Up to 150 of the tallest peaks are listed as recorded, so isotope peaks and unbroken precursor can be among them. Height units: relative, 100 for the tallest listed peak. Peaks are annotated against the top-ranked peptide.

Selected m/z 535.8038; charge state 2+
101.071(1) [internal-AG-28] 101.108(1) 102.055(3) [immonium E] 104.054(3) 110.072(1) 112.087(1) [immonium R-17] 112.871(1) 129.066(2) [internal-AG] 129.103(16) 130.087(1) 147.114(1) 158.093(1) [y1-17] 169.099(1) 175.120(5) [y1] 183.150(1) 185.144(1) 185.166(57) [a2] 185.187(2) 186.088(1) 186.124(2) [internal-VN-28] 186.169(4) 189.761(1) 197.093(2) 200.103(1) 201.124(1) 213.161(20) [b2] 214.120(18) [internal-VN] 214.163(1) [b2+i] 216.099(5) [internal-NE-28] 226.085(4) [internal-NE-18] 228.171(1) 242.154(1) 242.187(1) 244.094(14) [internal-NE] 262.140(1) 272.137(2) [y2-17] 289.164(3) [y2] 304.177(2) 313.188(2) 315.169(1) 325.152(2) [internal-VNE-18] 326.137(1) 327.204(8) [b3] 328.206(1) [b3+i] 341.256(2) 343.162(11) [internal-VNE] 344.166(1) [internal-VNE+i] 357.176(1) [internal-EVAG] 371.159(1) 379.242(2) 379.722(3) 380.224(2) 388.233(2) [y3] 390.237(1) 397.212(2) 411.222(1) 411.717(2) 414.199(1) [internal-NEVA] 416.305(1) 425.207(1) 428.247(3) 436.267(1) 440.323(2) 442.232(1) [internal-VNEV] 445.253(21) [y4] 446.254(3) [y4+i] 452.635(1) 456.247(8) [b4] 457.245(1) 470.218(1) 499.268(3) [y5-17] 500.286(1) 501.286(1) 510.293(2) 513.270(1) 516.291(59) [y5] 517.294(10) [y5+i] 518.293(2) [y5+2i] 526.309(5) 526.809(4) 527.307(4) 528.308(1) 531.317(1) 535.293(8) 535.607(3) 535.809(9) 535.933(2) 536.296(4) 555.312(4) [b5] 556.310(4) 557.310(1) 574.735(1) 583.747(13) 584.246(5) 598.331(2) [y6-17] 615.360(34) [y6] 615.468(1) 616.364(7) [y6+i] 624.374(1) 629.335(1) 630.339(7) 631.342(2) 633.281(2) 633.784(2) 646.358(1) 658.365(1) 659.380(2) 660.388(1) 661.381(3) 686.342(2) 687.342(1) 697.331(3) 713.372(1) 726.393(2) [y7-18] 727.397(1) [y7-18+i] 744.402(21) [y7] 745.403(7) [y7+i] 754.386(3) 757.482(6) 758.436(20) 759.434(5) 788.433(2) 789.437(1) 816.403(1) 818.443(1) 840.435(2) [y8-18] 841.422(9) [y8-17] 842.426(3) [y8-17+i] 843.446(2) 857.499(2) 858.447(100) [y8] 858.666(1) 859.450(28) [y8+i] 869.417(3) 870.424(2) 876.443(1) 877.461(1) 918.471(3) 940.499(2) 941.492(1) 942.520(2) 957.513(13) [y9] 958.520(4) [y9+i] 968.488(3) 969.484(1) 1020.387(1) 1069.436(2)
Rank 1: IVNEVAGVNR [confident, 99%]
Mass error: +4.7 ppm | Backbone bonds with an ion: 9 of 9 | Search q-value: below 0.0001 | Neutral mass: 1069.593 Da | Order not fixed by the main ion series: none

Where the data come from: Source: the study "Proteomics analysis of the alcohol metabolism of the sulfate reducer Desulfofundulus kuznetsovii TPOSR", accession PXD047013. Derived from Desulfofundulus sp. TPOSR. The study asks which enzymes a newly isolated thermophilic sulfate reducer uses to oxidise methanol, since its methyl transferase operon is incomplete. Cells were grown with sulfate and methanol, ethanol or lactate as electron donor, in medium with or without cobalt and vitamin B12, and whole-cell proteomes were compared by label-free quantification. The sample: strain: TPOSR (DSM 110707); genome: GCF_011393055.1; material: cells; treatment: lactate (20 mM) as electron donor; time: mid-exponential phase. The peptides come from proteins digested with trypsin. Instrument: Orbitrap Exploris 480; fragmentation: HCD.